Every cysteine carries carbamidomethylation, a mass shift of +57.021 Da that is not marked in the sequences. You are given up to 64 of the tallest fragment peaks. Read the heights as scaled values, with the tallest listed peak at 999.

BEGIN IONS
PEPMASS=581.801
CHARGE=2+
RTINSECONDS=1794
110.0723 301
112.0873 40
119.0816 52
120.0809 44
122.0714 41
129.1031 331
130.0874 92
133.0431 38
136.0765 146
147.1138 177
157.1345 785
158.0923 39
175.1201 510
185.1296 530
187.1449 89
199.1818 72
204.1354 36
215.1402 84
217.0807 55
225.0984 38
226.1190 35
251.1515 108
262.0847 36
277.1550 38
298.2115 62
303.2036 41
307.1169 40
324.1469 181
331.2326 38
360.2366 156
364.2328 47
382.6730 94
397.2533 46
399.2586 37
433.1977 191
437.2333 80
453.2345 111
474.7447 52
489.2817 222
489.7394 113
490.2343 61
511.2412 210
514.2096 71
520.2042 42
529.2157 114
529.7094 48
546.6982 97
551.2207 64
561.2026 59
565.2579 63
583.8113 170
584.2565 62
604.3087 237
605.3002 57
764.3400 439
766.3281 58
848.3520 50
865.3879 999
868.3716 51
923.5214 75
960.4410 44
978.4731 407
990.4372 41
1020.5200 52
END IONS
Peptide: ALITCDEGKR (99%)
Modified residues: only the fixed ones; Theoretical neutral mass: 1161.5812 Da; Share of listed intensity explained: 58%; Bond coverage: 7 of 9; Source protein: Acetyl-coenzyme A synthetase 2 (ACS2, Q8NJN3); Taxon: Candida albicans; Precursor neutral mass: 1161.587 Da
Peak annotations:
865.3879 y7
157.1345 a2
185.1296 b2
175.1201 y1
764.3400 y6
978.4731 y8
604.3087 y5
489.2817 y4
433.1977 y7^2
360.2366 y3
489.7394 y8^2
382.6730 y6^2
187.1449 int IT-28
215.1402 int IT
298.2115 b3
112.0873 immonium R-17
158.0923 y1-17
133.0431 immonium C(cam)
399.2586 b4
262.0847 int TC

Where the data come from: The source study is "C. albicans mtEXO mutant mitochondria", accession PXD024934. Taxonomy: Candida albicans. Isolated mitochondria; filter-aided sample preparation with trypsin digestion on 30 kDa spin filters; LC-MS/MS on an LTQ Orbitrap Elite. The sample: material: isolated mitochondria; extract: FASP trypsin digest. The enzyme used for digestion was trypsin. Mass spectrometer: LTQ Orbitrap Elite. Fragmentation method: HCD.